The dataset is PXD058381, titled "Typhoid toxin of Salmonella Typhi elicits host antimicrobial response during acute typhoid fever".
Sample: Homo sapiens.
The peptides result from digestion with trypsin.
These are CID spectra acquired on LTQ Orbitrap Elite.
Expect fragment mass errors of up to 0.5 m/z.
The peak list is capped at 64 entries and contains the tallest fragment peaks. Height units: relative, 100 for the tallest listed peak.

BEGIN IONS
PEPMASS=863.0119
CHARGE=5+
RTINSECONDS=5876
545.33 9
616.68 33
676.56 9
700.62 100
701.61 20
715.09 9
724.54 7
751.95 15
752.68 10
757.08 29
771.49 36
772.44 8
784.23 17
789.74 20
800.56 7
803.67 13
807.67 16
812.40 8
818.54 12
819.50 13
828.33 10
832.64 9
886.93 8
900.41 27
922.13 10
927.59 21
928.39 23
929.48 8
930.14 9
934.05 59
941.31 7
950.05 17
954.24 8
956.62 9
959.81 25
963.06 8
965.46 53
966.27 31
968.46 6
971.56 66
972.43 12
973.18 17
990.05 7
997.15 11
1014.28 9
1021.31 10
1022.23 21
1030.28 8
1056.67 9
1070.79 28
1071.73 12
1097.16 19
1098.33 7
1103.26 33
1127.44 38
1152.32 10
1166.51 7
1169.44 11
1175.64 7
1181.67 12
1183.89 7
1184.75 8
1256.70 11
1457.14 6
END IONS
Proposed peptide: YRLHDNQN[+0.9840]GWSGDSAPVELILSDETLPAPEFSPEPESGR, weak, 50%; or YRLHDN[+0.9840]QNGWSGDSAPVELILSDETLPAPEFSPEPESGR, very weak, 20%; or YRLHDNQNGWSGDSAPVELILSDETLPAPEFSPEPESGR picked at isotope +1, very weak, 5%; or YRLHDNQ[+0.9840]NGWSGDSAPVELILSDETLPAPEFSPEPESGR, very weak, 5%
From protein: Alpha-1B-glycoprotein (A1BG, P04217)
Organism: Homo sapiens
Precursor neutral mass: 4310.023 Da
Marked peaks under the best match:
m/z 545.33: y5
m/z 616.68: y11++
m/z 700.62: y13++
m/z 757.08: y14++
m/z 771.49: y7
m/z 772.44: y7 13C
m/z 900.41: b16++ or b24+++
m/z 927.59: b7
m/z 934.05: b25+++
m/z 950.05: b17++
m/z 971.56: b26+++
m/z 973.18: y18++
m/z 1103.26: b30+++
m/z 1127.44: b20++
m/z 1183.89: b21++
m/z 1256.70: y23++
m/z 1457.14: b26++